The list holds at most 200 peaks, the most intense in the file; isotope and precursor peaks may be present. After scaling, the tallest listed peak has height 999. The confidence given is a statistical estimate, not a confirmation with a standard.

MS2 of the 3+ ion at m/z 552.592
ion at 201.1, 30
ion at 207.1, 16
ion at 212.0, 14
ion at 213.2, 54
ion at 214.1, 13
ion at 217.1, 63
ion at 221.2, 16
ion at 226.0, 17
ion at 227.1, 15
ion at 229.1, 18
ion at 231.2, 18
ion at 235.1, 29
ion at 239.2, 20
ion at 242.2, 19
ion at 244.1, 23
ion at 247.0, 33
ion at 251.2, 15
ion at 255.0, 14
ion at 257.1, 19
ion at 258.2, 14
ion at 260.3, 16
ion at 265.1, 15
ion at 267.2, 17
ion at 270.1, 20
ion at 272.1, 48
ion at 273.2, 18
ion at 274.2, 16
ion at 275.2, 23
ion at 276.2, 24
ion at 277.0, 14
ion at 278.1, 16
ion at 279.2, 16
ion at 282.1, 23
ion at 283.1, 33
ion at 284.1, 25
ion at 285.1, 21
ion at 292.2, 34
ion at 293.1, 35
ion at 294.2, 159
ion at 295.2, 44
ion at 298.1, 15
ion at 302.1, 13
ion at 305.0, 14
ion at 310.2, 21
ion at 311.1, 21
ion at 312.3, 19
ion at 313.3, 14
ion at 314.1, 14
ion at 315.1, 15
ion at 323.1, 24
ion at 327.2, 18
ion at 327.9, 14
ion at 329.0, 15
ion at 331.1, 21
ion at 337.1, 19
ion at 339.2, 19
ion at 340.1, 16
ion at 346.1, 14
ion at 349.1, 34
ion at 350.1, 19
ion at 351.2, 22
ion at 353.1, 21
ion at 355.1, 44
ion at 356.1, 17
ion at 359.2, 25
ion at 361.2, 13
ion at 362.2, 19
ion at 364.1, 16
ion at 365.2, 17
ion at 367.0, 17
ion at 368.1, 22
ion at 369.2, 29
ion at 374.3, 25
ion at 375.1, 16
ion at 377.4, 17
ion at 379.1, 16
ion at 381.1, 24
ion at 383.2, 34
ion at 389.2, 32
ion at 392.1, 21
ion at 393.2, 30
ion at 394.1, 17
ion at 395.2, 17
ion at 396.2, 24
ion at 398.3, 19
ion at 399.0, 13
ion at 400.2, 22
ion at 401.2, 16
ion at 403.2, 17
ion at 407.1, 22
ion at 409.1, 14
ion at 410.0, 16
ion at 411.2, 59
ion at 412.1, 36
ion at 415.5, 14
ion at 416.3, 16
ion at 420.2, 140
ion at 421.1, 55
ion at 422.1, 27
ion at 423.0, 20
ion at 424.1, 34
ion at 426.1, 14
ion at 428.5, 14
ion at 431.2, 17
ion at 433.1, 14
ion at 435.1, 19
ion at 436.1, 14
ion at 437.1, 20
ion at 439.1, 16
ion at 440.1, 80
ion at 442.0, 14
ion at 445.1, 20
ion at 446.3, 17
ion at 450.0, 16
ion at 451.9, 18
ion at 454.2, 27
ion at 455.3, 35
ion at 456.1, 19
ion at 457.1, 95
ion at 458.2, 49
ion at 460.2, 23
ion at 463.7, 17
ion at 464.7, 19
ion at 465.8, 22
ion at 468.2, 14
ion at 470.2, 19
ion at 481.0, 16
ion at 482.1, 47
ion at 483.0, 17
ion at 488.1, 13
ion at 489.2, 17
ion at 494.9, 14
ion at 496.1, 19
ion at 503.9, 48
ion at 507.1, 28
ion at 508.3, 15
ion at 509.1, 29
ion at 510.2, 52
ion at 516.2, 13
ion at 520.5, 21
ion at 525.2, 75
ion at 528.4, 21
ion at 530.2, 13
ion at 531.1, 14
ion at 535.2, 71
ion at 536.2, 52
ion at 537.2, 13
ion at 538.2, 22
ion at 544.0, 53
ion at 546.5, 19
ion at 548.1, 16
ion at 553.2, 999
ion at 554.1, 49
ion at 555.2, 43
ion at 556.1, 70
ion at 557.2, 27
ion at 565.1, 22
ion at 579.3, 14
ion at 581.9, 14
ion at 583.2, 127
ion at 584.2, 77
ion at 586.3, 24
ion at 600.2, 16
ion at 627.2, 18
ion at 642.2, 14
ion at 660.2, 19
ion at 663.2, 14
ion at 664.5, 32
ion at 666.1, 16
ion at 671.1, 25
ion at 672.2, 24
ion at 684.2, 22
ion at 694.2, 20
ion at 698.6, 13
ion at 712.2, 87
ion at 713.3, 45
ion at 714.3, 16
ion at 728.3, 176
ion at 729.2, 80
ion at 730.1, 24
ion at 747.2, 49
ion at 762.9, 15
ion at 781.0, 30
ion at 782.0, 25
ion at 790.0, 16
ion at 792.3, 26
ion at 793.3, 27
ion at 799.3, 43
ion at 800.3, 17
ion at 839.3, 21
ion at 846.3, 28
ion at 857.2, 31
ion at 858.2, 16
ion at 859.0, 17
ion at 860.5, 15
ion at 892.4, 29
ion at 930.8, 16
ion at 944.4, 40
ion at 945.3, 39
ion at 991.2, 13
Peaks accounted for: y2 (294.2); b3 (349.1); b4 (420.2); b4 isotope (421.1); y3 (457.1); y4 (556.1); y4 isotope (557.2); b5 (583.2); b6 (712.2); b6 isotope (713.3); y6 (728.3); y6 isotope (729.2); b7 (799.3); b7 isotope (800.3); y7 (857.2); y7 isotope (858.2); y8 (944.4)
Peptide call: KGYAYESEGDVYFK (confidence 99%)
PTMs: none
Elemental formula: C77H106N16O25
Explained intensity: 19%
Bond coverage: 9 of 13
From protein: Cysteine--tRNA ligase (cysS, Q06752)
Organism: Bacillus subtilis
Stretches of unproven order: K1-Y3, G9-D10, F13-K14

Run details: Sample from Bacillus subtilis subsp. subtilis NCIB 3610 = ATCC 6051 = DSM 10. Experimental condition: strain: NCIB 3610; material: pellicle biofilm cells; time: 28 h. Peptides were generated by digestion with trypsin. For these spectra the fragmentation method was HCD. MS2 resolution: low (0.5 m/z tolerance).